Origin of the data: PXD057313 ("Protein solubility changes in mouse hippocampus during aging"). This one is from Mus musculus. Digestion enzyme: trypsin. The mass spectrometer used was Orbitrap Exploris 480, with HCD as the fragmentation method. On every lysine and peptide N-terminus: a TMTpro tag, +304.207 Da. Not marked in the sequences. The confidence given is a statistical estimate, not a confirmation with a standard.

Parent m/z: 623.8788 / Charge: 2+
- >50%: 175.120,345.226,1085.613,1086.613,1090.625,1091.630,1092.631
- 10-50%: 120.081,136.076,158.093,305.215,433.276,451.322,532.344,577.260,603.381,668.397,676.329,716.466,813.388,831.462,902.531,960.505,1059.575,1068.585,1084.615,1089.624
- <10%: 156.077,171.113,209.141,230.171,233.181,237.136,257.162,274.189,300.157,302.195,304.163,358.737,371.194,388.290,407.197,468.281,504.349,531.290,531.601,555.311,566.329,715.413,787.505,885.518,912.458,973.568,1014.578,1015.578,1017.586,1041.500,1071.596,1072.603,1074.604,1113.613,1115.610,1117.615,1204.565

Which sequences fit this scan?
GAVAIADAVR
How sure: high

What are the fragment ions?
y(1)-NH3 158.09, y(1) 175.12, y(2)-NH3 257.16, y(2) 274.19, int(IAD) 300.16, cleaved tag 305.22, y(3) 345.23, int(AIAD) 371.19, b(2) 433.28, a(3) 504.35, y(5) 531.29, b(3) 532.34, b(4) 603.38, y(7) 715.41, b(5) 716.47, b(6) 787.51, y(9) 885.52, b(7) 902.53, b(8) 973.57

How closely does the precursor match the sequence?
Error +5.2 ppm vs. calculated m/z 623.8756.

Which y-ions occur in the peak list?
y1, y2, y3, y5, y7 and y9.